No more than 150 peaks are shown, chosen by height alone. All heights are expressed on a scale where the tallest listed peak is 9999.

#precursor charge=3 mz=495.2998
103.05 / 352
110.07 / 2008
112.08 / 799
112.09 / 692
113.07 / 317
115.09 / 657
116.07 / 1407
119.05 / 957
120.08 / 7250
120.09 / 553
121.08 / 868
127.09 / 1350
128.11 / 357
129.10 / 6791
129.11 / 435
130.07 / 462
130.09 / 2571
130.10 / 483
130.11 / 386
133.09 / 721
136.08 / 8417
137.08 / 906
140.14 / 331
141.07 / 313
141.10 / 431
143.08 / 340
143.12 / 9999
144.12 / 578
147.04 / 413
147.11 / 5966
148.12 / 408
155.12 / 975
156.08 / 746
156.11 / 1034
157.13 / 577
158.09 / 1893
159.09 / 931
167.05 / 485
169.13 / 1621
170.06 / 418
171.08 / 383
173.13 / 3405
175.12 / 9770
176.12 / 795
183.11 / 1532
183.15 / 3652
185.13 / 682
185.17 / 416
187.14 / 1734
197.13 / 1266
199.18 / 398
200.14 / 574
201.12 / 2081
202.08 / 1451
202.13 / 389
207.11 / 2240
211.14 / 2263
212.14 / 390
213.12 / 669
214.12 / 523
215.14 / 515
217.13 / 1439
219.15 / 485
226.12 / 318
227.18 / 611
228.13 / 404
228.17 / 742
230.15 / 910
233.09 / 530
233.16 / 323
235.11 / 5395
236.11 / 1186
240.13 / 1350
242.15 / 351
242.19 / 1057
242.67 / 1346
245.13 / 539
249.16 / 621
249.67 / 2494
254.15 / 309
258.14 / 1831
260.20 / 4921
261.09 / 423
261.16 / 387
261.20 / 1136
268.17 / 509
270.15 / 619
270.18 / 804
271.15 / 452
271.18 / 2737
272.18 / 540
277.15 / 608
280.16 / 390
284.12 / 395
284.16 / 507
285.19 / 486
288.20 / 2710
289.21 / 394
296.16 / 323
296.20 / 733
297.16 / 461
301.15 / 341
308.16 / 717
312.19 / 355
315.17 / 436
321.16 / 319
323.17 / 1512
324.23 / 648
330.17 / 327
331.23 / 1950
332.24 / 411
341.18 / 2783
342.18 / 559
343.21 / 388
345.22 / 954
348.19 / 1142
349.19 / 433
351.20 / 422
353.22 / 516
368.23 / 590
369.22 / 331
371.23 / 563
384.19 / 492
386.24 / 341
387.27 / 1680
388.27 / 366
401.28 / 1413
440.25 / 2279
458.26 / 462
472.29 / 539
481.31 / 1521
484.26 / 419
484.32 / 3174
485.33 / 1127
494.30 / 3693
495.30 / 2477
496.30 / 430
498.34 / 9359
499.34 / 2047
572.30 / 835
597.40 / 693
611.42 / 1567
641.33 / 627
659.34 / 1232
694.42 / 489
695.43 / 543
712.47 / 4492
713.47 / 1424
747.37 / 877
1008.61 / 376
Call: [Carbamidomethyl]-ISTVNSLTLPILR, moderate
Identified fragments: imm. R-NH3 (112.09) | imm. R (129.11) | a1 (143.12) | a1 13C (144.12) | y1-NH3 (158.09) | y1 (175.12) | y1 13C (176.12) | a2 (230.15) | b2-H2O (240.13) | y4++ (249.67) | b2 (258.14) | y2-NH3 (271.18) | y2-NH3 13C (272.18) | y2 (288.20) | y2 13C (289.21) | internal TVN-H2O (297.16) | internal VNS (301.15) | internal TLP (312.19) | internal TVN (315.17) | internal LPI (324.23) | b3-H2O (341.18) | b3-H2O 13C (342.18) | y3 (401.28) | b4-H2O (440.25) | b4 (458.26) | y4-NH3 (481.31) | y4 (498.34) | y4 13C (499.34) | b5 (572.30) | y5 (611.42) | b6-H2O (641.33) | b6 (659.34) | y6 (712.47) | y6 13C (713.47) | y9-H2O (1008.61)

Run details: The enzyme used for digestion was trypsin. MS/MS fragmentation: HCD.